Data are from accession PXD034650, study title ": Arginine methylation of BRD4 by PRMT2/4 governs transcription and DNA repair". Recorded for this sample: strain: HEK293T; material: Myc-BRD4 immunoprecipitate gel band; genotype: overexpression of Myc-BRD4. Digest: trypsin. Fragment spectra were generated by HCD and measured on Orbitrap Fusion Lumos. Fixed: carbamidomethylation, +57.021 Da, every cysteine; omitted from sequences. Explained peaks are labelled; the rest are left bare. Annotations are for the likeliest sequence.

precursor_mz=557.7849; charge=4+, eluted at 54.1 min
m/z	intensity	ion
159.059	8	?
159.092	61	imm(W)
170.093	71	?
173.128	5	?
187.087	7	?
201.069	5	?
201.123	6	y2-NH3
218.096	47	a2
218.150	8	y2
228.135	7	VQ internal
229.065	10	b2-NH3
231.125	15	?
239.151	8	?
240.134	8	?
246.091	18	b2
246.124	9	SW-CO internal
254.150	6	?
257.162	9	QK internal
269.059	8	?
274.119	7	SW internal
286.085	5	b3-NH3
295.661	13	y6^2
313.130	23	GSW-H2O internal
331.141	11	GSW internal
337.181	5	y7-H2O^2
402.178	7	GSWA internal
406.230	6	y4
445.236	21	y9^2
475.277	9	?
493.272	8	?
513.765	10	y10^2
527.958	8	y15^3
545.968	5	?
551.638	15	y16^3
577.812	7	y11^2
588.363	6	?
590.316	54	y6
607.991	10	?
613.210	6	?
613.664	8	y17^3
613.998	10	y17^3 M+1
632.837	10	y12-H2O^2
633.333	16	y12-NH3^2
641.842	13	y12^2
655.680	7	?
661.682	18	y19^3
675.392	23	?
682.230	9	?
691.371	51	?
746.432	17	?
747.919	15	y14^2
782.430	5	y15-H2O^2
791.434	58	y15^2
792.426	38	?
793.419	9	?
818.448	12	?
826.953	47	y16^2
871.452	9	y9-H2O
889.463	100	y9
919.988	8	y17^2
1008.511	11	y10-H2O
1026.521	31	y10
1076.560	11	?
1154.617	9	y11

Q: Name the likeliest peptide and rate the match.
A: NMGSWASLVQKHPTTPSSTAK
Probability: 0.99

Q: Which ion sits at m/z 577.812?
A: m/z 577.812 is assigned as y11^2, that is, the last 11 residues (KHPTTPSSTAK), charge 2+.

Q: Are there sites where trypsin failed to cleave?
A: 1, namely after K11.

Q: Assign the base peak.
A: mz=889.463; ion=y9; description=the last 9 residues (PTTPSSTAK), charge 1+